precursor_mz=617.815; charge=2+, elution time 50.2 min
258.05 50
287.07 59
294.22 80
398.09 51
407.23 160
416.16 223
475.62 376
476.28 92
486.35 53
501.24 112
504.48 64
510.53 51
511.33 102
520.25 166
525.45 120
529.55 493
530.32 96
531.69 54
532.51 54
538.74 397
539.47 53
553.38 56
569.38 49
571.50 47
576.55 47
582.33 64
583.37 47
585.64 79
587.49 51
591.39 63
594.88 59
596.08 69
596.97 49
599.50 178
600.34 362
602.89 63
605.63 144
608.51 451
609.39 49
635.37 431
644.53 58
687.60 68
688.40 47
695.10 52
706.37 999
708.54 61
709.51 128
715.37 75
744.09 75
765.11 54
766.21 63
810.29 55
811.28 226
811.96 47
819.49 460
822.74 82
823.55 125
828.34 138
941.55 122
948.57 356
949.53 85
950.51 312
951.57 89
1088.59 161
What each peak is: [(294.22, "y2 +M(ox)K"), (407.23, "y3 +I"), (520.25, "y4 +I"), (635.37, "y5 +D"), (706.37, "y6 +A"), (819.49, "y7 +L"), (948.57, "y8 +E"), (538.74, "y9^2 +Q"), (287.07, "b3 +SAQ"), (416.16, "b4 +E"), (600.34, "b6 +LA"), (715.37, "b7 +D"), (828.34, "b8 +I"), (941.55, "b9 +I"), (1088.59, "b10 +M(ox)"), (511.33, "b5-H2O"), (582.33, "b6-H2O"), (501.24, "a5"), (608.51, "prec-H2O^2"), (949.53, "y8 M+1")]
Interpretation: SAQELADIIM(ox)K
How sure: 90%
Modified residues: oxidation on M10 | Share of listed intensity explained: 54% | Cleavages seen: 9 of 10 | Order not fixed by the main ion series: S1-A2

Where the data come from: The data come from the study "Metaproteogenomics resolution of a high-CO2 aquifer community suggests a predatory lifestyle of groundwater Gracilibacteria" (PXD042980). Filter protein extraction (SDS, sonication, TCA precipitation), SDS-PAGE with ten gel slices per lane, in-gel trypsin digestion; C18 nanoLC (82 min gradient) on LTQ Orbitrap Elite, CID top 20 DDA. Sample details: organism: groundwater microbial community; material: filtered groundwater biomass; setting: high-CO2 cold-water geyser groundwater; extract: SDS protein extract, in-gel tryptic digest. Enzymatic digestion was performed using trypsin. Acquisition: CID on LTQ Orbitrap Elite. The fragment scans are low resolution (about ±0.5 m/z).